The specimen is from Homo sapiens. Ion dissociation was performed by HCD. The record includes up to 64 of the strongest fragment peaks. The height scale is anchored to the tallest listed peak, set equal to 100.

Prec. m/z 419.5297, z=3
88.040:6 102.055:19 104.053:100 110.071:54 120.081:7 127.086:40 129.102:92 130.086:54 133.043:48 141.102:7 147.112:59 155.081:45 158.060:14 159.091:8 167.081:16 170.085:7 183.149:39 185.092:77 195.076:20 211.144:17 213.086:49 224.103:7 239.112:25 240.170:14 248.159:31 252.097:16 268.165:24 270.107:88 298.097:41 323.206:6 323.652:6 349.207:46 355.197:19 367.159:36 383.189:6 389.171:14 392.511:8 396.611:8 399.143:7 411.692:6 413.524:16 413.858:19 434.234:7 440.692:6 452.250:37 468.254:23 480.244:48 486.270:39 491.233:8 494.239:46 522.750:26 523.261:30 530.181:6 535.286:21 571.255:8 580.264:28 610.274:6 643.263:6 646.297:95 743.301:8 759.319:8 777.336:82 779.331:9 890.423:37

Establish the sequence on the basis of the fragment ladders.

Precursor record: m/z 419.5297 | charge 3+ | neutral mass 1255.567 Da.

y-ion ladder, read starting at the C-terminus, from H2O plus a proton (19.018):
y1 147.112: +128.094 = K
y2 248.159: +101.047 = T
y3 349.207: +101.048 = T
y4 486.270: +137.063 = H
y5 646.297: +160.027 = C(+57.02)
y6 777.336: +131.039 = M
y7 890.423: +113.087 = L/I
What is left from the last y ion to MH+: 366.15 = residues left unassigned

We read the b series from the N-terminus, starting from a proton (1.007):
b2 213.086: +212.079 = a gap consistent with D + P
b3 270.107: +57.021 = G
b4 367.159: +97.052 = P
b5 480.244: +113.085 = L/I

The steps fix [212.079]GPLMC(+57.02)HTTK, where a mass stands for residues that they leave open. Each L may be isoleucine.

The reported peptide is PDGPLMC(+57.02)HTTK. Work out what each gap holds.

212.079 = PD (calculated 212.080)
Its calculated mass is 1255.569 Da, and the precursor gives 1255.567.

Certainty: 0.99
Fragment matches: [(88.040, "imm D"), (104.053, "imm M"), (110.071, "imm H"), (127.086, "internal GP-CO"), (129.102, "y1-H2O"), (130.086, "y1-NH3"), (133.043, "imm C(cam)"), (147.112, "y1"), (155.081, "internal GP"), (183.149, "internal PL-CO"), (185.092, "a2"), (195.076, "b2-H2O"), (211.144, "internal PL"), (213.086, "b2"), (239.112, "internal HT"), (248.159, "y2"), (252.097, "b3-H2O"), (268.165, "internal GPL"), (270.107, "b3"), (298.097, "internal C(+57.02)H"), (323.652, "y5(2+)"), (349.207, "y3"), (367.159, "b4"), (383.189, "internal DGPL"), (389.171, "y6(2+)"), (399.143, "internal C(+57.02)HT"), (413.524, "p-H2O(3+)"), (413.858, "p-NH3(3+)"), (452.250, "a5"), (468.254, "y4-H2O"), (480.244, "b5"), (486.270, "y4"), (494.239, "y8(2+)"), (522.750, "y9(2+)"), (530.181, "internal MC(+57.02)HT"), (571.255, "y10-H2O(2+)"), (580.264, "y10(2+)"), (646.297, "y5"), (759.319, "y6-H2O"), (777.336, "y6"), (890.423, "y7")]